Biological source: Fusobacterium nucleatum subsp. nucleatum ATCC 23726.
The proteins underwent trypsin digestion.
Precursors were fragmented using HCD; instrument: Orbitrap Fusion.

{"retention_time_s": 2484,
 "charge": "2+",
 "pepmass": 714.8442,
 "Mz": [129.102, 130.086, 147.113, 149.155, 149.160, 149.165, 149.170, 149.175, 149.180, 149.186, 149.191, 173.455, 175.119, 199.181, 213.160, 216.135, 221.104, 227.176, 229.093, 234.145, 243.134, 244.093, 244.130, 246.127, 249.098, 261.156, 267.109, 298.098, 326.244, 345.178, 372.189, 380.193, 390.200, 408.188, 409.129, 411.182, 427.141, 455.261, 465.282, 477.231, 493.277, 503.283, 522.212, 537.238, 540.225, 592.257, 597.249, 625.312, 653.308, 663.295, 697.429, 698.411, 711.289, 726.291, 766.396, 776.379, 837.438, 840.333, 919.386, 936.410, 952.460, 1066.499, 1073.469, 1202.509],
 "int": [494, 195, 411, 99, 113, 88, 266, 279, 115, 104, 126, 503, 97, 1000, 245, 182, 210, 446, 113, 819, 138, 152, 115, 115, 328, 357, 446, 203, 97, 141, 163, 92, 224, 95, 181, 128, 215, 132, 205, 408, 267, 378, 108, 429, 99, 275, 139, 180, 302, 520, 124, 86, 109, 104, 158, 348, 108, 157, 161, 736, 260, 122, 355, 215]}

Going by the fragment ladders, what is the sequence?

For precursor m/z 714.8442 and charge 2+: neutral mass 1427.674 Da.

y ladder, starting at 19.018 for water plus a proton, read from the C-terminus:
y1 147.113: +128.095 = K
y2 234.145: +87.032 = S
y4 477.231: +243.086 = a mass that would fit D + Q, or E + N, or G + W
y5 592.257: +115.026 = D
y6 663.295: +71.038 = A
y7 776.379: +113.084 = L/I
y8 936.410: +160.031 = C(+57.02)
y9 1073.469: +137.059 = H
y10 1202.509: +129.040 = E
Mass difference, last y ion to MH+: 226.17 = perhaps L/I + L/I

Stepping through the b ions from the N-terminus, beginning from a proton (1.007):
b2 227.176: +226.169 = perhaps L/I + L/I
b4 493.277: +266.101 = a mass that would fit E + H
b5 653.308: +160.031 = C(+57.02)
b6 766.396: +113.088 = L/I
b? 952.460: +186.064 = a mass that would fit W, or A + D, or E + G
b? 1066.499: +114.039 = N
Final b -> MH+ less water: 344.17 = a gap of unknown composition

b 1066.499 plus y 234.145 differs from the neutral mass plus two protons by 129.04 = E

Putting the steps together: <gap 226.169>EHC[+57.0215]LADNESK. This is not a full sequence. I and L are not distinguished.

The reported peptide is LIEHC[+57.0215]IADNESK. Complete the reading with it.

LI accounts for the 226.169 gap (calc. 226.168).
Whole peptide: calculated 1427.671 Da, measured 1427.674.

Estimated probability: 99%
Fragment annotation: 129.10: y1-H2O; 130.09: y1-NH3; 147.11: y1; 199.18: a2; 216.14: y2-H2O; 227.18: b2; 234.15: y2; 243.13: int(IE); 244.09: int(NE); 249.10: int(EH-H2O); 267.11: int(EH); 298.10: int(HC[+57.0215]); 345.18: y3-H2O; 380.19: int(IEH); 409.13: int(EHC[+57.0215]-H2O); 411.18: int(HC[+57.0215]I); 427.14: int(EHC[+57.0215]); 465.28: a4; 477.23: y4; 493.28: b4; 537.24: y9++; 540.23: int(IEHC[+57.0215]); 592.26: y5; 625.31: a5; 653.31: b5; 663.30: y6; 766.40: b6; 776.38: y7; 919.39: y8-NH3; 936.41: y8; 952.46: b8; 1066.50: b9; 1073.47: y9; 1202.51: y10